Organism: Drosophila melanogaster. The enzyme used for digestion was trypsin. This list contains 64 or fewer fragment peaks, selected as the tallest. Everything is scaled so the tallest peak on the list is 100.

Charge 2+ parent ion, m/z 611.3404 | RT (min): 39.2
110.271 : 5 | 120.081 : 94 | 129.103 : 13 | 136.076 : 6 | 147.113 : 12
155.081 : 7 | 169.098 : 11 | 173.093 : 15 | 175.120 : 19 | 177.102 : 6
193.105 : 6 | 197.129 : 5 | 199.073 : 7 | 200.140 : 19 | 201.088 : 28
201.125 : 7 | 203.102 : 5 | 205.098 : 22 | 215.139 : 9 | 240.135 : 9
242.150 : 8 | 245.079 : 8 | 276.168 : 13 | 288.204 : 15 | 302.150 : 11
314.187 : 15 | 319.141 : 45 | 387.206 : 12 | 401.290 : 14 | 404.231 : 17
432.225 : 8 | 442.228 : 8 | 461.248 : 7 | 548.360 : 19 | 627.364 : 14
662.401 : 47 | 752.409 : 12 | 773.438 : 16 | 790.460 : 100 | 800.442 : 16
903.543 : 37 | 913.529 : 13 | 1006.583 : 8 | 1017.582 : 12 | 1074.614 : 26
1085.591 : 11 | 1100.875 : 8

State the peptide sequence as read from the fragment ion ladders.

The 2+ precursor at m/z 611.3404 corresponds to a neutral mass of 1220.666 Da.

With water plus a proton (19.018) as the starting point, the y ladder from the C-terminus reads:
y1 175.120: +156.102 = R
y2 288.204: +113.084 = L/I
y3 401.290: +113.086 = L/I
y4 548.360: +147.070 = F
y5 662.401: +114.041 = N
y6 790.460: +128.059 = Q
y7 903.543: +113.083 = L/I
y8 1017.582: +114.039 = N
y9 1074.614: +57.032 = G
Between the last y ion and the whole peptide (MH+): 147.06 = F

b ions in order from the N-terminus, measured from a proton (1.007):
b2 205.098: +204.091 = a gap, perhaps F + G
b3 319.141: +114.043 = N
b4 432.225: +113.084 = L/I

Sequence matched: FGNIQNFLLR (theoretical mass 1220.667 Da). The masses do not tell L from I, so that choice is not read from the ladders.

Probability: 99%
Ion assignments:
- y1 +R, 175.120
- y2 +L, 288.204
- y3 +L, 401.290
- y4 +F, 548.360
- y5 +N, 662.401
- y6 +Q, 790.460
- y7 +I, 903.543
- y8 +N, 1017.582
- y9 +G, 1074.614
- b2 +FG, 205.098
- b3 +N, 319.141
- b4 +I, 432.225
- y6-NH3, 773.438
- a2, 177.102
- a4, 404.231
- internal-IQ, 242.150
- Imm-F, 120.081